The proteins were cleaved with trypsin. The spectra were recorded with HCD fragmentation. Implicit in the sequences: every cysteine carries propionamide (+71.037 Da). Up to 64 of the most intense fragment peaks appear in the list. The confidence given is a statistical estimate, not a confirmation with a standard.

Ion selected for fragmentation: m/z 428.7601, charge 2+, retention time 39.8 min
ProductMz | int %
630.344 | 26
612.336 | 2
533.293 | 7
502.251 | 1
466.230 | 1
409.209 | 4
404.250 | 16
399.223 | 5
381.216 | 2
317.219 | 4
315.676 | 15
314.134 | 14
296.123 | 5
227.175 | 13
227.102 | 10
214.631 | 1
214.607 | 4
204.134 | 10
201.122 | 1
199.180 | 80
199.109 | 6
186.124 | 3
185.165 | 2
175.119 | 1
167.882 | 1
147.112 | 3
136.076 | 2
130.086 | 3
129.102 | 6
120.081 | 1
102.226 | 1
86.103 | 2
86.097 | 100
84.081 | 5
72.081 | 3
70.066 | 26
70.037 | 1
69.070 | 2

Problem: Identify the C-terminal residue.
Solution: Lysine, K.

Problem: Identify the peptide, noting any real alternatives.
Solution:
1. LIPESIGK, probability 99%

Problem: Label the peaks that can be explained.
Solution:
147.112,y1
204.134,y2
317.219,y3
404.250,y4
533.293,y5
630.344,y6
315.676,y6^2
227.175,b2
129.102,y1-H2O
130.086,y1-NH3
186.124,y2-H2O
612.336,y6-H2O
199.180,a2
199.109,internal-PE-CO
201.122,internal-SI
227.102,internal-PE
296.123,internal-PES-H2O
314.134,internal-PES
70.066,P immonium
84.081,K-NH3 immonium
86.097,L/I immonium

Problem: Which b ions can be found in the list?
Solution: b2.